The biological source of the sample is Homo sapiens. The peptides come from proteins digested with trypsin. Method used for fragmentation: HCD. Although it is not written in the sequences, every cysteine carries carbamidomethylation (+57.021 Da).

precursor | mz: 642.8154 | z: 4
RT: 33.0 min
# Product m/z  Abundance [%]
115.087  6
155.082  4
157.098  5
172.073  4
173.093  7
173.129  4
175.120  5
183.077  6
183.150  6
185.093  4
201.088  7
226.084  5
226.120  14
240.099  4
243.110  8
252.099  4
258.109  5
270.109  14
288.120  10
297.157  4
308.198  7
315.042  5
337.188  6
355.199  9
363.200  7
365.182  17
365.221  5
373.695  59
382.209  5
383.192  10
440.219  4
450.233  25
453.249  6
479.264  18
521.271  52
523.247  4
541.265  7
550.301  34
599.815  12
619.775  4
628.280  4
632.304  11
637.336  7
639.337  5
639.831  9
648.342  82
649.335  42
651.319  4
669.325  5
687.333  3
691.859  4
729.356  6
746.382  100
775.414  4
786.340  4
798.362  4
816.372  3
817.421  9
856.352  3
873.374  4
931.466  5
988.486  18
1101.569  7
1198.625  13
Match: EASLGTQEQNQSPPLGNAPQASTSR
Match confidence: 0.99
Alternatives: nothing close
PTMs: none; Error: +4.4 ppm; Source protein: KN motif and ankyrin repeat domain-containing protein 4 (KANK4, Q5T7N3); Position in protein: 98-122; Organism: Homo sapiens; Precursor neutral mass: 2567.232 Da; Residues whose order the peaks leave open: E1-A2, L4-Q7, Q9-Q11, T23-S24
Annotated peaks: y1 at 175.120, y3 at 363.200, y4 at 450.233, y5 at 521.271, y6 at 649.335, y7 at 746.382, y7^2 at 373.695, y8 at 817.421, y9 at 931.466, y10 at 988.486, y11 at 1101.569, y12 at 1198.625, y12^2 at 599.815, y13^2 at 648.342, y14^2 at 691.859, b2 at 201.088, b3 at 288.120, b7 at 687.333, b8 at 816.372, y6-NH3 at 632.304, y7-NH3 at 729.356, y7-NH3^2 at 365.182, y13-H2O^2 at 639.337, y13-NH3^2 at 639.831, b2-H2O at 183.077, b3-H2O at 270.109, b4-H2O at 383.192, b5-H2O at 440.219, b6-H2O at 541.265, b7-H2O at 669.325, b8-H2O at 798.362, a2 at 173.093, int SP-CO at 157.098, int GN at 172.073, int SP at 185.093, int PQ at 226.120, int QE-H2O at 240.099, int QN at 243.110, int QE at 258.109, int APQ at 297.157, int PPL at 308.198, int PPLG at 365.221, int PLGN at 382.209, int PLGNA at 453.249, int PPLGN at 479.264, int PPLGNA at 550.301